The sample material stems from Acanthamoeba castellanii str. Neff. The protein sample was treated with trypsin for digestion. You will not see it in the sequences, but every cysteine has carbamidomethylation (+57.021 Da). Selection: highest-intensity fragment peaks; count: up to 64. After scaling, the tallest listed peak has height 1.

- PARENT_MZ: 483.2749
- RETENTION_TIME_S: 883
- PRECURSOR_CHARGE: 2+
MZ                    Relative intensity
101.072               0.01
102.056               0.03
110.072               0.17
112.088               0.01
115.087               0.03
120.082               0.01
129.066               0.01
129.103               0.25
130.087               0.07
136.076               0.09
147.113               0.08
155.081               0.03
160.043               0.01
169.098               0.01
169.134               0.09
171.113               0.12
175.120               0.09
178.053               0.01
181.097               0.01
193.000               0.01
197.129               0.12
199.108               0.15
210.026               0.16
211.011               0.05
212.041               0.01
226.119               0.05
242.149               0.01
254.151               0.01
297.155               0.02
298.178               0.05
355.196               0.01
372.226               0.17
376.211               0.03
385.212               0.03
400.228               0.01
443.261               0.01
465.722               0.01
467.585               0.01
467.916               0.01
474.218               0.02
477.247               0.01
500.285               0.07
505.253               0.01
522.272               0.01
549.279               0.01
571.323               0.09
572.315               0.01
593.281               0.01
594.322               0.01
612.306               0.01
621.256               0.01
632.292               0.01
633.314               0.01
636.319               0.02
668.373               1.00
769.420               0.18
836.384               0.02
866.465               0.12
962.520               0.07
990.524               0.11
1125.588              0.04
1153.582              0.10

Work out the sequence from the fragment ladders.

The uncharged mass of the precursor at m/z 483.2749 (2+) is 964.535 Da.

y series read C-terminus first; origin at water plus a proton (19.018):
y1 147.113: +128.095 = K
y3 372.226: +225.113 = tentatively P + Q, order unknown
y4 443.261: +71.035 = A
y5 500.285: +57.024 = G
y6 571.323: +71.038 = A
y7 668.373: +97.050 = P
y8 769.420: +101.047 = T
y9 866.465: +97.045 = P
Beyond the last y ion, up to the whole peptide (MH+): 99.08 = V

b series from the N-terminal end, starting value H+ (1.007):
b2 197.129: +196.122 = tentatively P + V, order unknown
b3 298.178: +101.049 = T
b? 594.322: +296.144 = residues not identified by this step
The gap from the last b ion to the whole peptide (MH+, less water) is 353.21, which corresponds to residues not identified by this step

These steps get as far as VPTPAGA{225.113}K, leaving the gaps open.

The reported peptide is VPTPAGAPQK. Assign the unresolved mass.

Gap 225.113 -> PQ (225.111)
Whole peptide: calculated 964.534 Da, measured 964.535.

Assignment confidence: firm
Assignments:
  668.373 y_7
  129.103 y_1-18
  769.420 y_8
  372.226 y_3
  199.108 int(PT)
  866.465 y_9
  197.129 b_2
  171.113 int(PT-28)
  169.134 a_2
  571.323 y_6
  147.113 y_1
  500.285 y_5
  130.087 y_1-17
  298.178 b_3
  226.119 int(PQ)
  385.212 y_8^2
  376.211 y_8-18^2
  297.155 int(APQ)
  355.196 y_3-17
  101.072 immonium Q
  169.098 int(PA)
  594.322 b_7
  129.066 int(AG)
  443.261 y_4
  181.097 int(PT-18)